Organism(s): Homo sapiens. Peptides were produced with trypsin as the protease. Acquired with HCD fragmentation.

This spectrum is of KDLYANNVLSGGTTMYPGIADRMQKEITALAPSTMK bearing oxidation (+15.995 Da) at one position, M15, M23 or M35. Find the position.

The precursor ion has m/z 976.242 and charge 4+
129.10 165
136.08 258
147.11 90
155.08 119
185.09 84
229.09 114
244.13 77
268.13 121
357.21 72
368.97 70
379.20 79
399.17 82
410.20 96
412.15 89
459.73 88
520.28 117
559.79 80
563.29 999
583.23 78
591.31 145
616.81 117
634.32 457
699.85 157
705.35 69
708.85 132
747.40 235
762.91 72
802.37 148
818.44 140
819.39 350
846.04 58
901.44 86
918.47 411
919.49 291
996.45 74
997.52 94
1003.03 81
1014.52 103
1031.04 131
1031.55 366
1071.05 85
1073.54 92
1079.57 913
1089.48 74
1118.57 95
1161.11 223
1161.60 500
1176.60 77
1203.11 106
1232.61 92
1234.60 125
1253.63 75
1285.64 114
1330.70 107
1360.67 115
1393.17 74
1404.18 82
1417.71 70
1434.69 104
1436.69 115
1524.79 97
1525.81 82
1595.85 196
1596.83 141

The modification sits at M15, so the peptide is KDLYANNVLSGGTTM[+15.9949]YPGIADRMQKEITALAPSTMK. Placement on M15 fits y19^2 at 1031.04, y20^2 at 1079.57 and y21^2 at 1161.11; placement on M23 does not. The site that agrees with y5 at 563.29, y20^2 at 1079.57 and y11 at 1161.60 is M15 and not M35.

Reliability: high, 99%
Interpreted peaks: y1-H2O at 129.10, Y immonium at 136.08, y1 at 147.11, int(PG) at 155.08, int(PS) at 185.09, int(NN) at 229.09, b2 at 244.13, b3 at 357.21, y3 at 379.20, b7^2 at 410.20, int(TM[+15.9949]Y) at 412.15, b8^2 at 459.73, b4 at 520.28, b10^2 at 559.79, y5 at 563.29, b5 at 591.31, b12^2 at 616.81, y6 at 634.32, b6 at 705.35, b14-H2O^2 at 708.85, y7 at 747.40, b7-NH3 at 802.37, y8 at 818.44, b7 at 819.39, b8-NH3 at 901.44, b8 at 918.47, y9 at 919.49, b9-NH3 at 1014.52, y19^2 at 1031.04, b9 at 1031.55, y20-NH3^2 at 1071.05, y20^2 at 1079.57, b10 at 1118.57, y21^2 at 1161.11, y11 at 1161.60, b12 at 1232.61, y22^2 at 1234.60, b14-NH3 at 1417.71